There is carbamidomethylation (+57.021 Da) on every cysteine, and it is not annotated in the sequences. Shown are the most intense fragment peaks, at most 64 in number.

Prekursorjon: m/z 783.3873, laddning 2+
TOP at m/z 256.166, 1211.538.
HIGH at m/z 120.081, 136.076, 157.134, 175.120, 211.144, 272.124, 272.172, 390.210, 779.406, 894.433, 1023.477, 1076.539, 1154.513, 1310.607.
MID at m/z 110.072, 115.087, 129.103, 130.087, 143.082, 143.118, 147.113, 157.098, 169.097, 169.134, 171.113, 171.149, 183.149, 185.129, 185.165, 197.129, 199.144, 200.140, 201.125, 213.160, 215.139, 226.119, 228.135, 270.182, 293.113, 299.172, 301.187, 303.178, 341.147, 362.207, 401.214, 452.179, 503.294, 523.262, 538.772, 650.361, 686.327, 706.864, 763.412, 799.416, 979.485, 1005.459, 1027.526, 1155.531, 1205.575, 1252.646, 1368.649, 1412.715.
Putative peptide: AAIVGMEDEFISGAR, near certain
Mods: none
Formula: C67H108N18O23S
Calculated monoisotopic mass: 1564.7555 Da
Mass error: +2.9 ppm
Explained intensity: 52%
Bond coverage: 12 of 14
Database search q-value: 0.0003
Protein: Aspartyl aminopeptidase (dnpp-1, Q19087)
Location: 247-261
Species: Caenorhabditis elegans
Peaks accounted for: a2 115.09, Imm-F 120.08, internal VG-CO 129.10, b2 143.08, internal VG 157.10, internal AI-CO 157.13, y1 175.12, internal AI 185.13, internal IV-CO 185.17, internal IS 201.13, internal IV 213.16, b3 256.17, internal IVG 270.18, y3 303.18, y4 390.21, y5 503.29, y6 650.36, y7 779.41, y8 894.43, y9-H2O 1005.46, y9 1023.48, y10 1154.51, y11 1211.54, y12 1310.61
Probably mixed in: VVYEPSELAQEFR (2+, m/z 783.90): b2 199.14, b3 362.21, y6 763.41, y8 979.49, y9 1076.54, y10 1205.58, y11 1368.65

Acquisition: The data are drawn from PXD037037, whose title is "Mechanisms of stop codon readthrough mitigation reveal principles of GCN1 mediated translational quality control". Species in the dataset: Caenorhabditis elegans and Homo sapiens. The proteins were cleaved with trypsin. Acquisition: HCD on Q Exactive HF.